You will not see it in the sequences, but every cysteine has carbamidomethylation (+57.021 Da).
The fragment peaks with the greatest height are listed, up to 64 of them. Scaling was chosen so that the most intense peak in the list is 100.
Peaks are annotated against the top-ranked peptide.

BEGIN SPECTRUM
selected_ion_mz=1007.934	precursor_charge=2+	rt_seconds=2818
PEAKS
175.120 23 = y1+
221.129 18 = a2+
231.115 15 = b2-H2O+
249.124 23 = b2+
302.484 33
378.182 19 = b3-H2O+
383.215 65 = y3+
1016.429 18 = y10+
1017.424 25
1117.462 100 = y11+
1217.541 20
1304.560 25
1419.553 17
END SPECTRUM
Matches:
* FTFSNDSVTMDASGGDHAR - 0.90
Mods: none
Elemental formula: C83H123N25O32S
Monoisotopic mass: 2013.8487 Da
Backbone bonds with an ion: 5 of 18
Observed mass: 2013.853 Da
Order not fixed by the main ion series: F1-T2, F3-V8, M10-D16, H17-A18

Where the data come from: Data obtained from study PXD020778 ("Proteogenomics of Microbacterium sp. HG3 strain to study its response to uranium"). The origin of the sample is Microbacterium sp. Sample details: strain: HG3. Enzyme: trypsin. Data acquired on Q Exactive HF.